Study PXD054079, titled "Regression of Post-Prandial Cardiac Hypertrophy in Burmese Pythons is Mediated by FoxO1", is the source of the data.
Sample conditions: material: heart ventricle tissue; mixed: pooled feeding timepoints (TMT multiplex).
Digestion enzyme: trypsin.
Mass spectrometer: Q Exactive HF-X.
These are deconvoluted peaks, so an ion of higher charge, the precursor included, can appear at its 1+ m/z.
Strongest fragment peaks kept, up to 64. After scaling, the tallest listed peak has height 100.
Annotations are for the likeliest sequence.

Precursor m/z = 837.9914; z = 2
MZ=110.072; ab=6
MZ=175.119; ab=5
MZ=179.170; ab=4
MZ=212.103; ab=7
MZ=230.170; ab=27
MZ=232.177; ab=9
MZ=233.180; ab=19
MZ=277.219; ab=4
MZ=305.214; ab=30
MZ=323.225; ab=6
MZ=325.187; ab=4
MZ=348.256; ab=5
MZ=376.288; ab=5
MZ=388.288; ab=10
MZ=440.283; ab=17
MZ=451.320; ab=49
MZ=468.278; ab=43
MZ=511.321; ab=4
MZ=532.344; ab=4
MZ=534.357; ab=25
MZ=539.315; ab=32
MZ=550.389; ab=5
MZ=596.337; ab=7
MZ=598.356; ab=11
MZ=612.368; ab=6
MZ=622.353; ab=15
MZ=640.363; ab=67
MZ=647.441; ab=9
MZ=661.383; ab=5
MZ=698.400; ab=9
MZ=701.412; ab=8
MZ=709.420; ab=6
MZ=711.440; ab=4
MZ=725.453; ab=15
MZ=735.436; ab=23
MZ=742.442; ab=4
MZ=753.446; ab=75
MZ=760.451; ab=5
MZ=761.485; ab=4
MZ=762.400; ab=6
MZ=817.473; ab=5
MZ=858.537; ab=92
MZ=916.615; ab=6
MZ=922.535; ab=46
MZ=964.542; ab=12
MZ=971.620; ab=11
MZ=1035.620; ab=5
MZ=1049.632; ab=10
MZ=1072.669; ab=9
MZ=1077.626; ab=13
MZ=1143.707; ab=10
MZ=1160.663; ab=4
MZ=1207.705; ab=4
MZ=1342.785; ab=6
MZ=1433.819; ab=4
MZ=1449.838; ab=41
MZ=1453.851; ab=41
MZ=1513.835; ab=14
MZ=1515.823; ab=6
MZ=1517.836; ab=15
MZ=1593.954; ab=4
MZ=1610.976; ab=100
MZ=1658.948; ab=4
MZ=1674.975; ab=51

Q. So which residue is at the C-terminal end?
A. Lysine (K)

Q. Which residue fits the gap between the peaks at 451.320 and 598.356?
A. Gap 147.036: methionine (M) with oxidation, residue mass 147.035.

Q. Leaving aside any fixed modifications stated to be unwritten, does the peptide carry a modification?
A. The answer is yes: a TMTpro tag on the N-terminus, oxidation on M8 and a TMTpro tag on K9.

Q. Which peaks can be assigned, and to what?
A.
y1 451.320
y2 598.356
y3 711.440
y5 922.535
y6 1035.620
y8 1207.705
b1 468.278
b2 539.315
b3 640.363
b4 753.446
b6 964.542
b7 1077.626
y2-CH4SO 534.357
y3-CH4SO 647.441
y4-CH4SO 761.485
y5-CH4SO 858.537
y6-CH4SO 971.620
y7-CH4SO 1072.669
y8-CH4SO 1143.707
b3-H2O 622.353
b4-H2O 735.436
b8-CH4SO 1160.663
a1 440.283
a2 511.321
a3 612.368
a4 725.453
a7 1049.632
parent 1674.975
internal LPN 325.187
whole tag 305.214

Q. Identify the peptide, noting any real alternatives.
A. [TMTpro]-YATLPNIM[Oxidation]K[TMTpro]
Est. probability: 99%

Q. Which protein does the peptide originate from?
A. Electron transfer flavoprotein subunit beta (ETFB, A0A9F2WDY6), residues 194 to 202.

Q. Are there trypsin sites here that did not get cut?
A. None.

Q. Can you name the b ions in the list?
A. b1, b2, b3, b4, b6 and b7.